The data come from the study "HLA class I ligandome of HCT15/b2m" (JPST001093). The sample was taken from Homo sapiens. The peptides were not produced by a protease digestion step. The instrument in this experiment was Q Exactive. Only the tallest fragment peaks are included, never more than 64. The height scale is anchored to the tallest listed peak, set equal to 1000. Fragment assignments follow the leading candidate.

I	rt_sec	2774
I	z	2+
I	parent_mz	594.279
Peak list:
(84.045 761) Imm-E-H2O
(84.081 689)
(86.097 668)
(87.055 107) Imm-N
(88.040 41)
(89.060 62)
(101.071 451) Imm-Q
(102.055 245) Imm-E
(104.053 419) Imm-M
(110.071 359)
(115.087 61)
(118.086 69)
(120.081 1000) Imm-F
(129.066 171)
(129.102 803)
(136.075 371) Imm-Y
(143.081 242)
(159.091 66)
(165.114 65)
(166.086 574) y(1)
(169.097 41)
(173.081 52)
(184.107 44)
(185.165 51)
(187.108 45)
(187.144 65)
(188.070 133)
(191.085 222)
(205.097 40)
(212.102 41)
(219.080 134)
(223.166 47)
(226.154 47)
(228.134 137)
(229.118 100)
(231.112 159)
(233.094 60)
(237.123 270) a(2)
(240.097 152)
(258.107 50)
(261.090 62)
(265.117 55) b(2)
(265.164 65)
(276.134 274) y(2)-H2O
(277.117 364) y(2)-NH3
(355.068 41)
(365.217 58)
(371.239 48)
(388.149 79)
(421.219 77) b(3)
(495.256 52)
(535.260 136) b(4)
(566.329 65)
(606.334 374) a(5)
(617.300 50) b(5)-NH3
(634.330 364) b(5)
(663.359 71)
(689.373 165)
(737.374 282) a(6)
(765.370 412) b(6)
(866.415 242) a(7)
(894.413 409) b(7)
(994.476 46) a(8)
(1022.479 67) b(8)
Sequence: TYRNVMEQF
Confidence: 99%
Calculated monoisotopic mass: 1186.5441 Da
Bonds covered: 7 of 8
Observed mass: 1186.543 Da